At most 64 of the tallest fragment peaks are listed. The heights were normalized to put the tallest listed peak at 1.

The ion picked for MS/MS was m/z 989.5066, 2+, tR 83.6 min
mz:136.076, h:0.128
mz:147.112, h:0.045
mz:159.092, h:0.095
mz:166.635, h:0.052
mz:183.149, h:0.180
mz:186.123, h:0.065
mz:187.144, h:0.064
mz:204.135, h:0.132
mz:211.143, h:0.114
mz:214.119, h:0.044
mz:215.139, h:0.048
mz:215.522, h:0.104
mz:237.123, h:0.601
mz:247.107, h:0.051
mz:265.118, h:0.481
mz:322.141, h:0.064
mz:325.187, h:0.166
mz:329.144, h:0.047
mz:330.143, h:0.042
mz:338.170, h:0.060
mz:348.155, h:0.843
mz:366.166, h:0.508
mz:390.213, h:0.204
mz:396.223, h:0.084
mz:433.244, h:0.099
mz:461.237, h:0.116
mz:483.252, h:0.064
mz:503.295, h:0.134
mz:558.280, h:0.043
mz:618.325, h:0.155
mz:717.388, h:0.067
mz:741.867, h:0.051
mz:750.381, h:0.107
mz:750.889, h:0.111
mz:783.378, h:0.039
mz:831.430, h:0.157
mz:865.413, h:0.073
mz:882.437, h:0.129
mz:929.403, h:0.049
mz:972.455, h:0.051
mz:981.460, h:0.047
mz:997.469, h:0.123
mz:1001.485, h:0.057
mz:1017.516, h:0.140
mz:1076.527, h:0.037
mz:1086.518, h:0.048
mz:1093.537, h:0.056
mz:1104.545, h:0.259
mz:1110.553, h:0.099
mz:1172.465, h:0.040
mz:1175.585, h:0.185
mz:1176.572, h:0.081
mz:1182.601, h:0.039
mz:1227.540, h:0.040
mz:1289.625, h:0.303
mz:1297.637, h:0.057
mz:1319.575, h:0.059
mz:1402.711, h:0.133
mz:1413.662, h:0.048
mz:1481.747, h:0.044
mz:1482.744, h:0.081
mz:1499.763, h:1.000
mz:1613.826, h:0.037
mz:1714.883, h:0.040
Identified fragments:
147.11 → y1
204.14 → y2
390.21 → y3
503.30 → y4
618.33 → y5
717.39 → y6
831.43 → y7
1017.52 → y8
1104.55 → y9
1175.59 → y10
1289.63 → y11
1402.71 → y12
1499.76 → y13
750.38 → y13++
265.12 → b2
366.17 → b3
186.12 → y2-H2O
1481.75 → y13-H2O
1482.74 → y13-NH3
741.87 → y13-NH3++
247.11 → b2-H2O
348.16 → b3-H2O
461.24 → b4-H2O
237.12 → a2
338.17 → a3
183.15 → int LP-CO
187.14 → int TL-CO
211.14 → int LP
214.12 → int NV
215.14 → int TL
325.19 → int PIN
329.14 → int NVD
396.22 → int PINA
483.25 → int PINAS
136.08 → immonium Y
159.09 → immonium W
750.89 → y13++ isotope
Top candidate: TYTLPINASWNVDLWGK
Conf.: high
Next best: none found
Molecular formula: C93H136N22O26; Calculated monoisotopic mass: 1976.9996 Da; Cleavages seen: 15 of 16; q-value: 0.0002; Source protein: Multidrug resistance protein, FusA/NodT family (PBR_1678, D8DVS0); Position in protein: 128-144; Organism: Segatella baroniae; Residues the ladder does not order: T1-Y2

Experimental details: The origin of the sample is Segatella baroniae B14. The sample: strain: B14; material: cells; medium: M2-B. Enzyme: trypsin. MS2 spectra: HCD, acquired on Q Exactive HF.